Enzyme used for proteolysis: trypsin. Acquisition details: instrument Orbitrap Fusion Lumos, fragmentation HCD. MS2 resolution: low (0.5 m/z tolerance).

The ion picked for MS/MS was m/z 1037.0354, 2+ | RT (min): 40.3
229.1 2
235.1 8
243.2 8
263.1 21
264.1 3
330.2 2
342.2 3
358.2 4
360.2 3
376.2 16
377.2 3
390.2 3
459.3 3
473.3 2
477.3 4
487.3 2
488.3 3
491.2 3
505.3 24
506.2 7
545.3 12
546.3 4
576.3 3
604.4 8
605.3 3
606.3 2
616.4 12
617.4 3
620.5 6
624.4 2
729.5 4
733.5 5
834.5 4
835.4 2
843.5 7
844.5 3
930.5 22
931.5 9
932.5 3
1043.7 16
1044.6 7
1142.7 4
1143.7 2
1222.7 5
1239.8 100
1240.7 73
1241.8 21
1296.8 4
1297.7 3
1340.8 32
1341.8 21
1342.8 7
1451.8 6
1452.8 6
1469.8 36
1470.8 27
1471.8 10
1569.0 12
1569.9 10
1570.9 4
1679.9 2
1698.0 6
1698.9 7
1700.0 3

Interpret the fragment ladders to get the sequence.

From precursor m/z 1037.0354 and charge 2+, the neutral mass comes to 2072.056 Da.

y series, C-terminal residue first, counted from water plus a proton (19.018):
y(n) 360.2: +341.2 = an unassigned stretch
y(n) 488.3: +128.1 = perhaps K/Q, or A + G (order unknown)
y(n) 545.3: +57.0 = G
y(n) 616.4: +71.1 = A
y(n) 729.5: +113.1 = L/I
y(n) 843.5: +114.0 = N
y(n) 930.5: +87.0 = S
y(n) 1043.7: +113.2 = L/I
y(n) 1142.7: +99.0 = V
y(n) 1239.8: +97.1 = P
y(n) 1340.8: +101.0 = T
y(n) 1469.8: +129.0 = E
y(n) 1569.0: +99.2 = V
y(n) 1698.0: +129.0 = E
Spacing between the final y ion and MH+: 375.1 = an unassigned stretch

Stepping through the b ions from the N-terminus, beginning from a proton (1.007):
b2 263.1: +262.1 = perhaps D + F, or D + M(+15.99), or M + M, or V + Y (order unknown)
b3 376.2: +113.1 = L/I
b4 505.3: +129.1 = E
b5 604.4: +99.1 = V
b6 733.5: +129.1 = E
b7 834.5: +101.0 = T
b8 931.5: +97.0 = P
b10 1143.7: +212.2 = perhaps D + P, or L/I + V (order unknown)

Reading, N- to C-terminus: <262.1>LEVETPVLSNLAG<128.1><341.2> (unresolved stretches are given as masses). Leu and Ile weigh the same, so both are written L.

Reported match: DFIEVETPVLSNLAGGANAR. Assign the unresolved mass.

262.1 Da is DF, whose residues add up to 262.095.
128.1 Da is GA, whose residues add up to 128.059.
341.2 Da is NAR, whose residues add up to 341.181.
The peptide's calculated mass is 2072.054 Da.

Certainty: near certain
Peak annotations:
360.2: y3
488.3: y5
545.3: y6
616.4: y7
729.5: y8
843.5: y9
930.5: y10
1043.7: y11
1142.7: y12
1239.8: y13
620.5: y13 2+
1340.8: y14
1469.8: y15
1569.0: y16
1698.0: y17
263.1: b2
376.2: b3
505.3: b4
604.4: b5
733.5: b6
834.5: b7
931.5: b8
1143.7: b10
229.1: y2-NH3
342.2: y3-H2O
1222.7: y13-NH3
1451.8: y15-H2O
1452.8: y15-NH3
1679.9: y17-H2O
358.2: b3-H2O
487.3: b4-H2O
235.1: a2
477.3: a4
576.3: a5
377.2: b3 13C
506.2: b4 13C
546.3: y6 13C
605.3: b5 13C
617.4: y7 13C
835.4: b7 13C
844.5: y9 13C
932.5: b8 13C
1044.6: y11 13C
1240.7: y13 13C
1341.8: y14 13C
1470.8: y15 13C
1569.9: y16 13C
1698.9: y17 13C